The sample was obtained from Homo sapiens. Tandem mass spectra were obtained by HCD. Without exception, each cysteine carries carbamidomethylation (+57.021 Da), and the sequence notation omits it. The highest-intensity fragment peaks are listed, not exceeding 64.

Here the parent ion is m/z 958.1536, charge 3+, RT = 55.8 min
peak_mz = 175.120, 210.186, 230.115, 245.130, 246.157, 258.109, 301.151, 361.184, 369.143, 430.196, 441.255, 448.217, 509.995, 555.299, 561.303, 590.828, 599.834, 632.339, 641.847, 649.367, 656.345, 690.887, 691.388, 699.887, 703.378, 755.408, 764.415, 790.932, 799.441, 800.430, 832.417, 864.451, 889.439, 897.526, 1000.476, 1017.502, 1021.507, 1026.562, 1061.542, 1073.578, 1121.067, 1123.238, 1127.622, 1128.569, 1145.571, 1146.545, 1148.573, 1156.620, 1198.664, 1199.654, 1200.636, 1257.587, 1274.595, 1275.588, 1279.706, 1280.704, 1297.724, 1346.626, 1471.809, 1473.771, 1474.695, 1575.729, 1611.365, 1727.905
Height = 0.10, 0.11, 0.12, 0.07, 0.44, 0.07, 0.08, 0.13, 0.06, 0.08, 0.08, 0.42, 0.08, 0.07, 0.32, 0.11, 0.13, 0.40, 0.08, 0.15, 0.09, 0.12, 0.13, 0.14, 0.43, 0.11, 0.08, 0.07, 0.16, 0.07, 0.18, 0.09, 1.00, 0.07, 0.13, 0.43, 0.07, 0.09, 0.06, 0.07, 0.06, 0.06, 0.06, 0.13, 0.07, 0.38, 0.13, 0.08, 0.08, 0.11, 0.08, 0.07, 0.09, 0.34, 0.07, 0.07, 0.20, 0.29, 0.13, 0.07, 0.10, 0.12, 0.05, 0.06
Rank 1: AKCQRAKLEAAVAEAEQ(deam)QGEAALSDAR
Assignment confidence: uncertain
Also possible: AKCQ(deam)RAKLEAAVAEAEQQGEAALSDAR [outside chance]; AKCQRAKLEAAVAEAEQQGEAALSDAR picked at isotope +1 [outside chance]
Protein's organism: Homo sapiens
Precursor neutral mass: 2871.439 Da
Peak identities, assuming the first: 889.439: y9, 246.157: y2, 1017.502: y10, 703.378: y7, 448.217: y4, 632.339: y6, 1146.545: y11, 1275.588: y12, 561.303: y5, 1346.626: y13, 832.417: y8, 361.184: y3, 1000.476: y10-NH3, 230.115: int. Q(deam)Q-CO, 175.120: y1, 258.109: int. Q(deam)Q, 1257.587: y12-H2O